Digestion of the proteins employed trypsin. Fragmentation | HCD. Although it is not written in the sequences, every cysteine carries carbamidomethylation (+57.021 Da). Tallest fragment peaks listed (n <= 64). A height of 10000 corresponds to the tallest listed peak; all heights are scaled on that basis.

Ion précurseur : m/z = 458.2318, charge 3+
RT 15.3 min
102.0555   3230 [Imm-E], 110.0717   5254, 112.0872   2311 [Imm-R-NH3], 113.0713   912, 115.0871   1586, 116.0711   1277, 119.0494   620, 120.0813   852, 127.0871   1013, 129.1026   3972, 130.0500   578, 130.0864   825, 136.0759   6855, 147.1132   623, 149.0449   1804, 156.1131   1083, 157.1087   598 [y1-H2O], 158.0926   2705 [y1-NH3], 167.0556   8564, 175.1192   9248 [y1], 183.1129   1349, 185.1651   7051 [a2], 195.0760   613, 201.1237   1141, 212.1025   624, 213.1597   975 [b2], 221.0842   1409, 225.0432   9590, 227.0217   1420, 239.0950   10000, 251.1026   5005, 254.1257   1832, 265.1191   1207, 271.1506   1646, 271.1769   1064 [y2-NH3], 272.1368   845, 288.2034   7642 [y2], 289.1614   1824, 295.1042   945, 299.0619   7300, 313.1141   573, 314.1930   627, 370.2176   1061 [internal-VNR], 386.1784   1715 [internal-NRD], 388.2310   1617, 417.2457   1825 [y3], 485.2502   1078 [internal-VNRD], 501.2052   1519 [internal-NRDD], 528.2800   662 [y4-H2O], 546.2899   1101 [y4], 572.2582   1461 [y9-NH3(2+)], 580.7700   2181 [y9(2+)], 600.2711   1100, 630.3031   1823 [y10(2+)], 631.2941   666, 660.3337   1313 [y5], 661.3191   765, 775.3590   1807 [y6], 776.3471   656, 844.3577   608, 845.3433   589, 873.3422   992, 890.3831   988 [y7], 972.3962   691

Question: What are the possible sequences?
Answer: LVNRDDNEELR
Confidence: 0.99

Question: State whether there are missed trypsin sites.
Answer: The peptide has 1, after R4.